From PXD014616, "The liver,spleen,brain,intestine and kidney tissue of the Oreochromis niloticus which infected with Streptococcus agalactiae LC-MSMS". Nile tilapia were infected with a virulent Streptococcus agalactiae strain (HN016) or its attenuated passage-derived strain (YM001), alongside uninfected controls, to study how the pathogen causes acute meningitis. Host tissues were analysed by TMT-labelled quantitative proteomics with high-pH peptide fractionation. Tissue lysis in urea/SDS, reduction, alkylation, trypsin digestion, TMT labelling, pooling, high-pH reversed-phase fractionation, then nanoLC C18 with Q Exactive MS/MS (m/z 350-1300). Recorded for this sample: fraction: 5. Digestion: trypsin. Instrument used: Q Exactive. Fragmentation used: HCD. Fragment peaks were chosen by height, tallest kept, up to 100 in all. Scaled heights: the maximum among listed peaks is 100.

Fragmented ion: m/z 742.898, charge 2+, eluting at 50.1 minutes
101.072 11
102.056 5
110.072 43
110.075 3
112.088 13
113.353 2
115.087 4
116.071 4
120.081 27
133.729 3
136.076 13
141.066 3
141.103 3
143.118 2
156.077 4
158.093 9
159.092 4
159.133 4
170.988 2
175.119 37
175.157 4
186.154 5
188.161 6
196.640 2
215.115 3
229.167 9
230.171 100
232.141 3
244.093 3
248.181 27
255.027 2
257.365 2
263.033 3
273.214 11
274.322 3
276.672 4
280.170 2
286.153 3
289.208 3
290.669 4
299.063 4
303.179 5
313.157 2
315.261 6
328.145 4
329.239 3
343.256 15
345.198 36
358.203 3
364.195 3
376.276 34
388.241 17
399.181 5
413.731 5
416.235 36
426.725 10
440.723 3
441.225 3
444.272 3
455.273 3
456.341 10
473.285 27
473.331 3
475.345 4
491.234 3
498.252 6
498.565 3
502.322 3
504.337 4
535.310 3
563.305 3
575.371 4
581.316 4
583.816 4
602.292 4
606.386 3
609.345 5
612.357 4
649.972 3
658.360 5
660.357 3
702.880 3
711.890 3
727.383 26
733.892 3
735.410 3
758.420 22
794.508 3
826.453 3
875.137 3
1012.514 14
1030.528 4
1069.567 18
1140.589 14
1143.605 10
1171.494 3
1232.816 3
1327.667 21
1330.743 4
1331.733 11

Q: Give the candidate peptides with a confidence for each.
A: (tmt)-DAPVDVADQLGR (0.99)

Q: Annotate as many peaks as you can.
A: 101.07 -> imm Q; 112.09 -> imm R-NH3; 158.09 -> y1-NH3+; 175.12 -> y1+; 215.12 -> y2-NH3+; 230.17 -> tag ion; 232.14 -> y2+; 345.20 -> b1+; 388.24 -> a2+; 416.24 -> b2+; 455.27 -> y4-H2O+; 473.29 -> y4+; 612.36 -> b4+; 727.38 -> b5+; 733.89 -> prec-H2O++; 758.42 -> y7+; 826.45 -> b6+; 1012.51 -> b8+; 1069.57 -> y10+

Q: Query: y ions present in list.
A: y1, y2, y4, y7 and y10.

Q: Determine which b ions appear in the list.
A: b1, b2, b4, b5, b6 and b8.

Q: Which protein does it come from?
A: Ankyrin repeat domain 44 (ANKRD44, A0A669C9J6), residues 874 to 885.